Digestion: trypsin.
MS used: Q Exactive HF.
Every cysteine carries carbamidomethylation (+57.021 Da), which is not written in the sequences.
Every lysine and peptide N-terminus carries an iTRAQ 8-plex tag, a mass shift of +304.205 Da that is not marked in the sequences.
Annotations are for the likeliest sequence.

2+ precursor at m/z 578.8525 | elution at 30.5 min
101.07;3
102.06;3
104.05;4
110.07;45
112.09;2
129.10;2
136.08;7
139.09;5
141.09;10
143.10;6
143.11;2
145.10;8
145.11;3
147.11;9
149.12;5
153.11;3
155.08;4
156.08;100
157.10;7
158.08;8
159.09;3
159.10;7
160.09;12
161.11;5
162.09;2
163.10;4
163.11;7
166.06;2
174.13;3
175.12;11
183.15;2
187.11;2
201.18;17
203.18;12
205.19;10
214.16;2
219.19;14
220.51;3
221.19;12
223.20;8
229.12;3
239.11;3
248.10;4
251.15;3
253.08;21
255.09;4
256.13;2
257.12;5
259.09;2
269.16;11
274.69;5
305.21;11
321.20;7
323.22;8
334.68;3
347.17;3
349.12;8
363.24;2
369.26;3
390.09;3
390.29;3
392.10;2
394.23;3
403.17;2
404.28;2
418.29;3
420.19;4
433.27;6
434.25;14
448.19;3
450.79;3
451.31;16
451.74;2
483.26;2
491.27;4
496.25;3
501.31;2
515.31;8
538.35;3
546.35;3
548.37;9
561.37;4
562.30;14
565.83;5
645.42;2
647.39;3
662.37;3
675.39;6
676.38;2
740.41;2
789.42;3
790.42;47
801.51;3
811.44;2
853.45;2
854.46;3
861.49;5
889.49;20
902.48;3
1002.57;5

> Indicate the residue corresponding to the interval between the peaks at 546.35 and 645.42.
The residue mass of valine (V) is 99.07, which matches the gap of 99.07.

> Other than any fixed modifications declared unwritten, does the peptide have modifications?
Modifications to report: none.

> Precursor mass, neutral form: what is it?
Neutral mass = 2 × (m/z − 1.00728) = 1155.690 Da.

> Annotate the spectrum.
y_1 156.08
y_2 257.12
b_1 433.27
b_2 546.35
b_3 645.42
b_5 801.51
y_2-H2O 239.11
imm(Q) 101.07
imm(H) 110.07

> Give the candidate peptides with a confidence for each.
QIVVGVTH
Match confidence: good

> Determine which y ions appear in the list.
y1 and y2.

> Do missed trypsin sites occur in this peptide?
No site was missed.